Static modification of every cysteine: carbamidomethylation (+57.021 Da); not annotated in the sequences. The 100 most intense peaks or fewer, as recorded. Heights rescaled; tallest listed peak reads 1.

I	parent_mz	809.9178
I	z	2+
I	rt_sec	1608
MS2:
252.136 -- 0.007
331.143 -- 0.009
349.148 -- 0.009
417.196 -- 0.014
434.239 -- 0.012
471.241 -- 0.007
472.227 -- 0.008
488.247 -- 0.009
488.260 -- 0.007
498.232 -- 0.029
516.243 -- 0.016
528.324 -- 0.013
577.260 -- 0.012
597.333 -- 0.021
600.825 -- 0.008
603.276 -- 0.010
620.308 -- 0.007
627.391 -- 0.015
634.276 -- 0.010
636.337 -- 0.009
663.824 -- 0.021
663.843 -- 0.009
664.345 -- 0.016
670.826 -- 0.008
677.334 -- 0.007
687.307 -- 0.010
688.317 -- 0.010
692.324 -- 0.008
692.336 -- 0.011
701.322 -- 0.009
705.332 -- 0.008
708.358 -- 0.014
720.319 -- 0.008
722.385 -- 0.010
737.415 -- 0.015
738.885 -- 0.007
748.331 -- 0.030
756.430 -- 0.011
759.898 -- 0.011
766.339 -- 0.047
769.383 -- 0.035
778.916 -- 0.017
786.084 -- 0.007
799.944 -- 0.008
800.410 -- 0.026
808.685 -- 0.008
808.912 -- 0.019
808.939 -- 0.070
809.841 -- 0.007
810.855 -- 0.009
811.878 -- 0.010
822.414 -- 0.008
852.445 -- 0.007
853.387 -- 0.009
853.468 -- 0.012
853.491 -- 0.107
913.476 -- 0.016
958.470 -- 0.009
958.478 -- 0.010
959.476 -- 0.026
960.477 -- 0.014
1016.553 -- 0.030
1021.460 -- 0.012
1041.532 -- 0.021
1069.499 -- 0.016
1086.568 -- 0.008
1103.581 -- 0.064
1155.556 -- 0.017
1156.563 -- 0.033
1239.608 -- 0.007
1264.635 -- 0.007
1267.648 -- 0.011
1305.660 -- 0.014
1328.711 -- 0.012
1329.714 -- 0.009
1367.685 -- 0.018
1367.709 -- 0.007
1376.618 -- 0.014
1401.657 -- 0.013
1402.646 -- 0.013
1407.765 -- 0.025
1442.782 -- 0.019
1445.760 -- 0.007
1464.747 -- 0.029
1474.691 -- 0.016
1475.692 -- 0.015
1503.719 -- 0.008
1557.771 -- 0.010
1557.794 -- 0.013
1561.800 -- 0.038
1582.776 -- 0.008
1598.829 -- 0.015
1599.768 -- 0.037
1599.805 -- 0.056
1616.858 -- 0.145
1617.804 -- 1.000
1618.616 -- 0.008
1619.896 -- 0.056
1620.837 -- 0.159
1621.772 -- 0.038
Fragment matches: 528.324 -> y4; 627.391 -> y5 +V; 756.430 -> y6 +E; 853.491 -> y7 +P; 1016.553 -> y8 +Y; 1103.581 -> y9 +S; 1367.685 -> y11 +TY; 1464.747 -> y12 +P; 1561.800 -> y13 +P; 252.136 -> b3 +GPP; 516.243 -> b5 +TY; 603.276 -> b6 +S; 766.339 -> b7 +Y; 498.232 -> b5-H2O; 748.331 -> b7-H2O; 488.247 -> a5
Top candidate: GPPTYSYPEVQKPR
Posterior probability: 99%
Alternative assignments: none
Molecular formula: C74H111N19O22
Monoisotopic mass: 1617.8151 Da
Error: +3.7 ppm
Explained intensity: 16%
Cleavages seen: 9 of 13
Protein's organism: Chryseobacterium nematophagum
Residues whose order the peaks leave open: T4-Y5, Q11-R14

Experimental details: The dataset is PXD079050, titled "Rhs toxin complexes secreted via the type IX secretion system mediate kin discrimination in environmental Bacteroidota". The sample analysed here came from Chryseobacterium nematophagum. Overnight culture supernatants were filtered and proteins precipitated with TCA, then digested with trypsin by FASP. Peptides were run by nanoLC on a C18 Aurora column coupled to a timsTOF HT in DDA-PASEF mode. Experimental condition: material: culture supernatant (secreted proteins); time: overnight culture; extract: TCA precipitation. Cleavage enzyme: trypsin. Run on timsTOF HT.